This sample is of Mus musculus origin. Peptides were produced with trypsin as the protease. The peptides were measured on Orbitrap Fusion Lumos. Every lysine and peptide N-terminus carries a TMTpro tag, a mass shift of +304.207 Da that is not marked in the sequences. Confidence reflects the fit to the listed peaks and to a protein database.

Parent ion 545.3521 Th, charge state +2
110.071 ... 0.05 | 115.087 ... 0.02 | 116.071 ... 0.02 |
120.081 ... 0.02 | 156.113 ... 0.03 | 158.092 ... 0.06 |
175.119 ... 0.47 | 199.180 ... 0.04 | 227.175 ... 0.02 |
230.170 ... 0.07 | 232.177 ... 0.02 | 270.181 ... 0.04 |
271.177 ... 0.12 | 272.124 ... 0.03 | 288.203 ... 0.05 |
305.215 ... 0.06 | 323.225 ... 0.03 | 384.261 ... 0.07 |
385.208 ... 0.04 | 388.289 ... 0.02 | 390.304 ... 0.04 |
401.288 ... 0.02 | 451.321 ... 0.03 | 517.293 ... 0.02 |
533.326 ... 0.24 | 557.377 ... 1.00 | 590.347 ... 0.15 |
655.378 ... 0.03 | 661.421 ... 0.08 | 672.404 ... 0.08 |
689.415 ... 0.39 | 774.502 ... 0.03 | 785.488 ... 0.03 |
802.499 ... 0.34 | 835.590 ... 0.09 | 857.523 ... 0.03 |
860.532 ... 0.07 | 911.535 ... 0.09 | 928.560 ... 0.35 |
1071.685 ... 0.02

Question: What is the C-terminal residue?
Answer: Arginine, written R.

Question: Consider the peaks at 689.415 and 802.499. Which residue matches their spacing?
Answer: The gap is 113.084, which matches leucine or isoleucine (L/I), residue mass 113.084.

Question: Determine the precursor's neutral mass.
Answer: It comes to 1088.690 Da, via (m/z − 1.00728) × 2.

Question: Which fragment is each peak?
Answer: {"557.377": "y5", "175.119": "y1", "689.415": "b4", "802.499": "b5", "533.326": "b2", "590.347": "b3", "271.177": "y2-NH3", "672.404": "y6", "661.421": "a4", "384.261": "y3-NH3", "305.215": "intact tag", "158.092": "y1-NH3", "288.203": "y2", "199.180": "int(LI-CO)", "390.304": "a1", "385.208": "int(DGVL)", "270.181": "int(GVL)", "655.378": "y6-NH3", "774.502": "a5", "272.124": "int(DGV)", "401.288": "y3", "227.175": "int(LI)"}

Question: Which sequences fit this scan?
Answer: IDGVLIR
Est. probability: 90%
Alternatives: LDGVILR, 10%
The sequence fits with Ile and with Leu.

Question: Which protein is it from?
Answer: TIP41-like protein (Tiprl, Q8BH58), residues 189 to 195 (not unique: other genes encoding it, 1).